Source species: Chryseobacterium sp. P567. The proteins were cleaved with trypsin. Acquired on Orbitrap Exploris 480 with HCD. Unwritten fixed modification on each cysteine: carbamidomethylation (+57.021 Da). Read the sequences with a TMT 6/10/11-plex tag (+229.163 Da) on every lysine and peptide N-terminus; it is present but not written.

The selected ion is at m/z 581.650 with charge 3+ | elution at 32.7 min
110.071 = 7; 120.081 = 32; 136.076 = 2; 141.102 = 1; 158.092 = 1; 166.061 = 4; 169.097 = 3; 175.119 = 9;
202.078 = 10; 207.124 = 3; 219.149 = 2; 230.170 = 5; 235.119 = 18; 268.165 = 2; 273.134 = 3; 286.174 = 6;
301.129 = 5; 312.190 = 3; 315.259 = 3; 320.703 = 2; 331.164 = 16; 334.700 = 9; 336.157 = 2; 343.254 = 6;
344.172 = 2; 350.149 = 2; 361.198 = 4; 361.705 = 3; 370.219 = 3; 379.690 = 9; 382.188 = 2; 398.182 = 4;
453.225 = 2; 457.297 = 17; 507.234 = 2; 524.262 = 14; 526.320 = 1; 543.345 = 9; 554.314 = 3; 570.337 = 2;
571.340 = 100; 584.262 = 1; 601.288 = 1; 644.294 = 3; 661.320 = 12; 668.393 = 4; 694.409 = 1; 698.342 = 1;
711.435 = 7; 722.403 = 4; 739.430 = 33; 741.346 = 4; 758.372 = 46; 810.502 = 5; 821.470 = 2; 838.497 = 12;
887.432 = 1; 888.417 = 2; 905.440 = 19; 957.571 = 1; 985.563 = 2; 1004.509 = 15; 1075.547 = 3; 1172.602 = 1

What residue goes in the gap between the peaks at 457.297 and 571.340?
The gap is 114.043, which matches asparagine (N), residue mass 114.043.

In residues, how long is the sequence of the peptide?
Number of residues: 12.

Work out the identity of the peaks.
m/z 110.07: imm H
m/z 120.08: imm F
m/z 136.08: imm Y
m/z 141.10: int PA-CO
m/z 158.09: y1-NH3
m/z 169.10: int PA
m/z 175.12: y1
m/z 207.12: int PH-CO
m/z 230.17: whole tag
m/z 235.12: int PH
m/z 268.17: int PAV
m/z 273.13: int HY-CO
m/z 301.13: int HY
m/z 315.26: a1
m/z 331.16: y4^2+
m/z 343.25: b1
m/z 344.17: y2-NH3
m/z 350.15: int YW
m/z 361.20: y2
m/z 379.69: y5^2+
m/z 382.19: int FPH
m/z 398.18: int PHY
m/z 453.23: y6^2+
m/z 457.30: b2
m/z 507.23: y3-NH3
m/z 524.26: y3
m/z 543.35: a3
m/z 554.31: b3-NH3
m/z 571.34: b3
m/z 584.26: int PHYW
m/z 644.29: y4-NH3
m/z 661.32: y4
m/z 668.39: b4
m/z 711.44: a5
m/z 722.40: b5-NH3
m/z 739.43: b5
m/z 741.35: y5-NH3
m/z 758.37: y5
m/z 810.50: a6
m/z 821.47: b6-NH3
m/z 838.50: b6
m/z 888.42: y6-NH3
m/z 905.44: y6
m/z 957.57: a7
m/z 985.56: b7
m/z 1004.51: y7
m/z 1075.55: y8
m/z 1172.60: y9

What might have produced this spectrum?
INNPAVFPHYWR
Reliability: 99%
Also possible: -